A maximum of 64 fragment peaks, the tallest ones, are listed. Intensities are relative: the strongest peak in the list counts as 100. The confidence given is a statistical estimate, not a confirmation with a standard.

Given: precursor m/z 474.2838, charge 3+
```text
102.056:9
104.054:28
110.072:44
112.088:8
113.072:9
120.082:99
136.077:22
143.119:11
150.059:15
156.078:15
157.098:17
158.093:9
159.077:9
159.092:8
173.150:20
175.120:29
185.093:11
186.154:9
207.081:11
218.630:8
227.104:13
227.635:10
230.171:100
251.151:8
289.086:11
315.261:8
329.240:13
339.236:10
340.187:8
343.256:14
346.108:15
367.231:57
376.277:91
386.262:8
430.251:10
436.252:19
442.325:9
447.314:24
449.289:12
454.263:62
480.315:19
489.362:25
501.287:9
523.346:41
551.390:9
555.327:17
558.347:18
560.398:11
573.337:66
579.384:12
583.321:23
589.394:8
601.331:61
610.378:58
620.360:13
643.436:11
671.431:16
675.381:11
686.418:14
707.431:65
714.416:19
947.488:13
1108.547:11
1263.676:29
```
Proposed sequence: (tmt)-HSFLPSFK(tmt)
Confidence: 0.99
Molecular formula: C63[13C]8H107N13[15N]2O15
Monoisotopic mass: 1419.8280 Da
Matched intensity: 59%
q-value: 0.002
Source protein: Formyltetrahydrofolate deformylase (purU, Q0JZT6)
Position in protein: 215-222
Species: Cupriavidus necator
Assigned peaks:
| m/z | ion |
|---|---|
| 376.277 | y1 |
| 523.346 | y2 |
| 610.378 | y3 |
| 707.431 | y4 |
| 367.231 | b1 |
| 454.263 | b2 |
| 227.635 | b2 2+ |
| 601.331 | b3 |
| 714.416 | b4 |
| 436.252 | b2-H2O |
| 218.630 | b2-H2O 2+ |
| 583.321 | b3-H2O |
| 339.236 | a1 |
| 573.337 | a3 |
| 686.418 | a4 |
| 157.098 | int(PS-CO) |
| 185.093 | int(PS) |
| 110.072 | immonium H |
| 120.082 | immonium F |
| 230.171 | whole tag |

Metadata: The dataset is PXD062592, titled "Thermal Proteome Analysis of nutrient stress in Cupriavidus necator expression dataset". Species: Cupriavidus necator H16. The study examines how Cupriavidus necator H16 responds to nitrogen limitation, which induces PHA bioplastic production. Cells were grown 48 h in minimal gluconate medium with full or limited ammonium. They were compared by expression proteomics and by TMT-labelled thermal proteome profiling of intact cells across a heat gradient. Conditions of this sample: strain: H16; material: cells. Protease used: trypsin. These spectra were measured on Q Exactive. Processing: isotope clusters collapsed and converted to charge 1; other peaks left as measured.